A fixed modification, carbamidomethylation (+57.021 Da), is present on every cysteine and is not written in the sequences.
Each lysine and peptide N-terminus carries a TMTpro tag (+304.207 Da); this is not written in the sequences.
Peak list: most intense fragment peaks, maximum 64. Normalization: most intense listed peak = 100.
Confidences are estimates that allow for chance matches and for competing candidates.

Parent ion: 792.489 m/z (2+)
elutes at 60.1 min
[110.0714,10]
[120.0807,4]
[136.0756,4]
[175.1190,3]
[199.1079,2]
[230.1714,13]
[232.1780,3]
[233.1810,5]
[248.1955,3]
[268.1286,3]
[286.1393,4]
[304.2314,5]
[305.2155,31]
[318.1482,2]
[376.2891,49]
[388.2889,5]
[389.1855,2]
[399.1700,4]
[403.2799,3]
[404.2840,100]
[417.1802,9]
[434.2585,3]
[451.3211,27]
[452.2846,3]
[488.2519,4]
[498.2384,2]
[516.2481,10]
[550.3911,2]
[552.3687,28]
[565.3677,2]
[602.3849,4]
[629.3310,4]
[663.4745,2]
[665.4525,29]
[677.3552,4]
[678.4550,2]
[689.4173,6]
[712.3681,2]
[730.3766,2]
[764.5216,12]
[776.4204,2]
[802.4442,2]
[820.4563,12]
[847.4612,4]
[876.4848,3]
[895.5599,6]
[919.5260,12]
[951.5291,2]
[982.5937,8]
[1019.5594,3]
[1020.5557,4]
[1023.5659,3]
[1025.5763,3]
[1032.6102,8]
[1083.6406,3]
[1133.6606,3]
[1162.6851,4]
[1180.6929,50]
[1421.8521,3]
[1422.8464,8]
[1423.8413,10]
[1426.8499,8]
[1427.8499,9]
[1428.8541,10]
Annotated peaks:
199.1079,int. PT
268.1286,int. PTS-18
286.1393,int. PTS
305.2155,whole tag
318.1482,int. SMV
376.2891,a1
404.2840,b1
417.1802,int. PTSM
451.3211,y1
516.2481,int. PTSMV
552.3687,y2
602.3849,b3
629.3310,int. PTSMVL
665.4525,y3
689.4173,b4
764.5216,y4
802.4442,b5-18
820.4563,b5
895.5599,y5
919.5260,b6
982.5937,y6
1032.6102,b7
1083.6406,y7
1133.6606,b8
1162.6851,y8-18
1180.6929,y8
Top candidate: VPTSMVLTK
Assignment confidence: 0.99
Modified residues: only the fixed ones; Molecular formula: C59[13C]14H128N12[15N]4O19S; Calculated monoisotopic mass: 1582.9613 Da; Intensity explained: 72%; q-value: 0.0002; Protein: Mitochondrial antiviral-signaling protein (MAVS, Q7Z434); Position in protein: 363-371; Taxon: Homo sapiens

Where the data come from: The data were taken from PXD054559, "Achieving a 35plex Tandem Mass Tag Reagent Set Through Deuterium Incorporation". Taxon: Homo sapiens. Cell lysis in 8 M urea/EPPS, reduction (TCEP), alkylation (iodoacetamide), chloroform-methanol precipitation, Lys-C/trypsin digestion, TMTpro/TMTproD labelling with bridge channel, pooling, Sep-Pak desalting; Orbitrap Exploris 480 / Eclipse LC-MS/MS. The sample: material: cells. Digestion protease: trypsin. Dissociation method: HCD.